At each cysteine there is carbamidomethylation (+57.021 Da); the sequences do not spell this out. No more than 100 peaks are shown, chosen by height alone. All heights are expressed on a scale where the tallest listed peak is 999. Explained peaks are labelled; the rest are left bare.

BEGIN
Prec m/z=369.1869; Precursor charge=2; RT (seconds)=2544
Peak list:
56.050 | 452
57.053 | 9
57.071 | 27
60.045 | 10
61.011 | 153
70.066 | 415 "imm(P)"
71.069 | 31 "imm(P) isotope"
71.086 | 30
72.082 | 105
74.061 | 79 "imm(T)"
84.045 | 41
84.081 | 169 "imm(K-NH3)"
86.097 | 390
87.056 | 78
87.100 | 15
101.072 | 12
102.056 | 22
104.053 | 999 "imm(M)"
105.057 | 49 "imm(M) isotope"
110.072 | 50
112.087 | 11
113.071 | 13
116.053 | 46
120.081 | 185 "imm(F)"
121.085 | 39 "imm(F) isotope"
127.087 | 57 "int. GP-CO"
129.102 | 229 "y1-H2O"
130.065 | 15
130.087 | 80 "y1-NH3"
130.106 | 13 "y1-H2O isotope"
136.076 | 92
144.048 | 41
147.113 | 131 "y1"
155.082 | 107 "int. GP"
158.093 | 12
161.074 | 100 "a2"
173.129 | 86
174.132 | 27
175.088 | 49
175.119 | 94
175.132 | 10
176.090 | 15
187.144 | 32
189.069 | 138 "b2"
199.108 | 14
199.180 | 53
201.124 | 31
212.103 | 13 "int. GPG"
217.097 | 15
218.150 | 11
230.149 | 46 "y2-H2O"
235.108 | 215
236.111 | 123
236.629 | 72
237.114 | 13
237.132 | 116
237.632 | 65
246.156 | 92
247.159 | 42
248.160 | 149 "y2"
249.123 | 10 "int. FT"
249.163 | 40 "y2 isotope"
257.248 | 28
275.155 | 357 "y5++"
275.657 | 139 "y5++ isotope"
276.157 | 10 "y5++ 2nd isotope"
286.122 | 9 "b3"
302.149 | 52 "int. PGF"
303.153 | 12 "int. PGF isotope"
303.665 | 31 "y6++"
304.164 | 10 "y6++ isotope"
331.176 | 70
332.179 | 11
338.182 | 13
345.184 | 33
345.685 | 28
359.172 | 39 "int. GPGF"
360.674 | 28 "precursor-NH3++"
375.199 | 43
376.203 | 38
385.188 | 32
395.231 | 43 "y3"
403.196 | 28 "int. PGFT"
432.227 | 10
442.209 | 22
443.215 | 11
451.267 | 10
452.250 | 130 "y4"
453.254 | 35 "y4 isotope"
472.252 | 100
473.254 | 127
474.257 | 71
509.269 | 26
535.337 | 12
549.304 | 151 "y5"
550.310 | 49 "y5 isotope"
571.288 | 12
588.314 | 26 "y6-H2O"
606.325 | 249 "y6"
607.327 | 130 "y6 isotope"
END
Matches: {"MGPGFTK": 0.99}
Modified residues: none | Calculated monoisotopic mass: 736.3578 Da | Mass error: +2.0 ppm | Backbone bonds with an ion: 6 of 6 | Measured neutral mass: 736.359 Da

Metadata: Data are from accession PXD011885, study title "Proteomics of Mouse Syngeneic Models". This one is from Mus musculus. Recorded for this sample: strain: LLCsr; tumor type: lung cancer; extract: membrane-enriched fraction. Protein digestion was performed with trypsin. Spectra from Q Exactive, fragmentation method HCD.